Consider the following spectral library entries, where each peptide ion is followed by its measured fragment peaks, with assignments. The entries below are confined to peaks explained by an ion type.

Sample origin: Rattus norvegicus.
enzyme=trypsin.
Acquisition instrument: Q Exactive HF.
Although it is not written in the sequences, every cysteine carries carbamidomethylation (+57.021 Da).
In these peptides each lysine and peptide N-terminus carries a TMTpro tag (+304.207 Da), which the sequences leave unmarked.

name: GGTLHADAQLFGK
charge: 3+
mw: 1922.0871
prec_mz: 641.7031
mass_to_charge: [110.07,120.08,200.10,209.10,305.21,324.13,419.26,451.32,478.76,492.31,502.29,508.34,520.31,605.39,615.38,633.39,655.41,742.45,768.49,770.45,813.49,841.49,879.53,896.55,956.51,967.59,999.55,1027.55,1082.62,1127.61,1137.60,1153.65,1155.61,1268.69,1290.71]
height: [100,7,3,4,9,7,3,27,85,3,3,50,31,15,7,96,65,12,30,58,3,23,6,7,8,7,6,58,6,13,5,4,54,8,3]
ann: ["imm(H)","imm(F)","internal AQ","internal HA","cleaved tag","internal HAD","b2","y1","b7^2","a3","b3-18","y2","b3","a4","b4-18","b4","y3","a5","y4","b5","a6","b6","y5-17","y5","b7","y6","a8","b8","y7","a9","b9-18","y8","b9","b10","y9"]
How sure: 99%

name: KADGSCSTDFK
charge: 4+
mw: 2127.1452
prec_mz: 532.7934
mass_to_charge: [120.08,171.08,189.09,217.08,305.21,451.32,598.39,695.41,713.42,737.52,796.45,808.55,814.46,901.50,923.58,980.60,1039.64,1049.62,1067.63,1199.67,1209.65,1227.66,1286.70,1296.69,1314.70,1397.73,1512.76,1530.77]
height: [65,11,4,4,9,100,70,7,42,25,3,19,10,3,49,66,26,40,82,34,7,45,11,27,17,8,3,32]
ann: ["imm(F)","internal ST-18","internal ST","internal TD","cleaved tag","y1","y2","y3-18","y3","b1","y4-18","b2","y4","y5","b3","b4","a5","b5-18","b5","a6","b6-18","b6","a7","b7-18","b7","b8-18","b9-18","b9"]
How sure: 99%

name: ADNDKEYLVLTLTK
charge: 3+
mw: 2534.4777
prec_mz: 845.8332
mass_to_charge: [305.21,376.25,451.32,491.28,552.37,665.45,720.35,766.50,879.58,978.65,1091.74,1152.65,1253.70,1254.80,1281.69,1416.76,1444.76,1529.85,1557.84,1628.91,1656.91,1769.99,1816.15,1853.03,1871.04,1966.12,2045.21,2085.17,2535.48]
height: [12,6,28,12,39,27,21,47,44,24,10,5,4,8,31,16,62,18,100,12,88,41,13,31,19,7,7,4,90]
ann: ["cleaved tag","b1","y1","b2","y2","y3","b4","y4","y5","y6","y7","b5","a6","y8","b6","a7","b7","a8","b8","a9","b9","b10","y10","b11-18","b11","b12-18","y12","b13","precursor"]
How sure: 99%

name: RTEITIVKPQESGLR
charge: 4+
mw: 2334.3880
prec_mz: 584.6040
mass_to_charge: [175.12,305.21,432.26,561.30,663.41,674.38,689.36,691.41,769.38,786.41,888.51,905.54,990.63,1018.62,1089.69,1117.69,1218.71,1317.78,1430.87,1522.00,1531.91,1549.99,1645.00,1775.10,1875.08,1904.15,2031.19,2048.20,2144.24,2335.39]
height: [8,2,7,2,2,4,2,5,2,36,4,5,5,7,3,9,4,4,3,2,4,15,3,2,2,4,4,4,2,100]
ann: ["y1","cleaved tag","y4","y5","a3","b3-17","y6","b3","y7-17","y7","b5-17","b5","a6","b6","a7","b7","y8","y9","y10","a8","y11","b8","y12","b10","y14","b11","b13-17","b13","b14-17","precursor"]
How sure: 99%

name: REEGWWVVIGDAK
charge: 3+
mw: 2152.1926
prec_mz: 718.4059
mass_to_charge: [159.09,305.21,451.32,522.36,637.38,694.41,807.49,906.56,934.51,945.48,962.50,1120.59,1148.58,1219.66,1247.65,1318.72,1346.72,1431.81,1459.80,1631.85]
height: [17,17,44,24,11,59,31,15,12,7,26,44,88,37,100,19,69,5,12,16]
ann: ["imm(W)","cleaved tag","y1","y2","y3","y4","y5","y6","a5","b5-17","b5","a6","b6","a7","b7","a8","b8","a9","b9","b11"]
How sure: 99%